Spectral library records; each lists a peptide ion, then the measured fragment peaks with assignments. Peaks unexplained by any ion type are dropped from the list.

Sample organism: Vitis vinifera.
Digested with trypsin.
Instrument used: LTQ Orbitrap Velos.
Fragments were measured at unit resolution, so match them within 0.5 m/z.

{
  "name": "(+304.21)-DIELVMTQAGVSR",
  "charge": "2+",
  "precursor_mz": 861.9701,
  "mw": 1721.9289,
  "peak_mz": [175.12,245.13,418.27,420.25,471.25,489.28,505.33,533.31,600.34,617.36,634.38,662.38,701.38,718.44,747.51,775.49,849.48,853.20,874.56,948.55,1005.63,1061.60,1088.64,1106.70,1172.63,1190.65,1234.73,1303.72],
  "i": [15,6,8,96,7,8,7,20,4,10,7,50,3,19,7,42,44,29,31,42,14,47,5,6,6,55,6,100],
  "ion": ["y(1)","y(2)-NH3","y(4)","b(1)","y(5)-H2O","y(5)","a(2)","b(2)","y(6)-NH3","y(6)","a(3)","b(3)","y(7)-NH3","y(7)","a(4)","b(4)","y(8)","precursor-H2O++","b(5)","y(9)","b(6)","y(10)","b(7)-H2O","b(7)","y(11)-H2O","y(11)","b(8)","y(12)"]
}
Confidence: 0.99

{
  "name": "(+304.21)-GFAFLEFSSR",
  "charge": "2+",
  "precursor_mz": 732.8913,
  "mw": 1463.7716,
  "peak_mz": [158.09,175.12,245.13,262.15,332.17,349.20,362.23,478.22,479.24,481.31,496.26,509.29,580.35,607.30,625.32,699.50,724.05,727.41,738.39,840.54,885.50,956.54,969.61,1103.60,1116.72],
  "i": [21,55,20,16,30,17,86,9,24,50,100,69,81,10,31,30,27,66,29,44,65,97,81,65,16],
  "ion": ["y(1)-NH3","y(1)","y(2)-NH3","y(2)","y(3)-NH3","y(3)","b(1)","y(4)-H2O","y(4)-NH3","a(2)","y(4)","b(2)","b(3)","y(5)-H2O","y(5)","a(4)","precursor-H2O++","b(4)","y(6)","b(5)","y(7)","y(8)","b(6)","y(9)","b(7)"]
}
Confidence: 0.99

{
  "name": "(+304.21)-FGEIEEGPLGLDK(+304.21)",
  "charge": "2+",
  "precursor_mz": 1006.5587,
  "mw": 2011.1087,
  "peak_mz": [424.29,451.32,509.30,566.35,610.35,638.35,679.45,723.44,736.45,751.44,852.48,880.49,946.60,981.52,997.51,1048.53,1066.55,1114.67,1132.70,1163.60,1248.69,1261.72,1276.71,1333.71,1374.82,1446.74,1560.86],
  "i": [17,83,21,23,30,100,8,14,32,40,9,51,17,9,14,7,45,4,11,5,12,11,19,13,7,8,59],
  "ion": ["a(1)","y(1)","b(2)","y(2)","a(3)","b(3)","y(3)","a(4)","y(4)","b(4)","a(5)","b(5)","y(6)","a(6)","precursor-H2O++","b(7)-H2O","b(7)","y(8)-H2O","y(8)","b(8)","a(9)","y(9)","b(9)","b(10)","y(10)","b(11)","y(12)"]
}
Confidence: 0.99